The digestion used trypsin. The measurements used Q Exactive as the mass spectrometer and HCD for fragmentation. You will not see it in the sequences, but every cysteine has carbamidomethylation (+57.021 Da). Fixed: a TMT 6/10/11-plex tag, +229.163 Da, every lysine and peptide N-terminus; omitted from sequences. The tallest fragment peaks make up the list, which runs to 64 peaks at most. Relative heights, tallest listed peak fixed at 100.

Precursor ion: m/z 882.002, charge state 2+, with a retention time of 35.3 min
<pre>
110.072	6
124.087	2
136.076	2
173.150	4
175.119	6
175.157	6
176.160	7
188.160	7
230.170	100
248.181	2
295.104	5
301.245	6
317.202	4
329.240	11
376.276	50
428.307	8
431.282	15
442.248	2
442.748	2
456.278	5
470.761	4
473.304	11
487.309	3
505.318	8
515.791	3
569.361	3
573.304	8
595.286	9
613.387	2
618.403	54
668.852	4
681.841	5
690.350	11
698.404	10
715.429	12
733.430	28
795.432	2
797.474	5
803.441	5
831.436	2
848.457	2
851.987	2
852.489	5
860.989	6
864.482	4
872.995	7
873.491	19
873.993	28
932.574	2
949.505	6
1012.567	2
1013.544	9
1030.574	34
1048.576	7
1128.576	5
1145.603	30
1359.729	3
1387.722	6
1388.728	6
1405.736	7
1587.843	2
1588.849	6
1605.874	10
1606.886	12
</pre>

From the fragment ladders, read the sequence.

The precursor appears at m/z 882.002 with charge 2+; its neutral mass is 1761.989 Da.

y series, C-terminal residue first, counted from water plus a proton (19.018):
y1 376.276: +357.258 = K(+229.16)
y2 505.318: +129.042 = E
y3 618.403: +113.085 = L/I
y4 733.430: +115.027 = D
y5 848.457: +115.027 = D
y6 949.505: +101.048 = T
y7 1048.576: +99.071 = V
What remains between the final y ion and the whole peptide (MH+)? 714.42 = a stretch that the mass alone does not identify

The b ladder begins at 1.007 (a proton) and is read from the N-terminus:
b1 317.202: +316.195 = S with the terminal +229.16
b2 473.304: +156.102 = R
b4 715.429: +242.125 = possibly E + L/I
b? 1030.574: +315.145 = a stretch that the mass alone does not identify
b? 1145.603: +115.029 = D
b? 1387.722: +242.119 = possibly E + L/I, or N + Q
MH+ minus water minus the last b ion: 357.26 = K(+229.16)

From these steps alone: SR(242.125 Da)VTDDLEK. L is written for L/I.

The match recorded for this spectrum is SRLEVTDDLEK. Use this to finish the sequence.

LE weighs 242.127, for the gap of 242.125.
Peptide mass: 1761.988 Da (calculated).

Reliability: 99%
Ion assignments: 230.170 is cleaved tag; 317.202 is b1+; 376.276 is y1+; 456.278 is b2-NH3+; 473.304 is b2+; 487.309 is y2-H2O+; 505.318 is y2+; 515.791 is b7++; 569.361 is b3-NH3+; 573.304 is b8++; 618.403 is y3+; 698.404 is b4-NH3+; 715.429 is b4+; 733.430 is y4+; 797.474 is b5-NH3+; 831.436 is y5-NH3+; 848.457 is y5+; 872.995 is precursor-H2O++; 873.491 is precursor-NH3++; 873.993 is precursor-NH3++ 13C; 949.505 is y6+; 1012.567 is b7-H2O+; 1013.544 is b7-NH3+; 1030.574 is b7+; 1048.576 is y7+; 1128.576 is b8-NH3+; 1145.603 is b8+; 1359.729 is a10+; 1387.722 is b10+; 1388.728 is b10+ 13C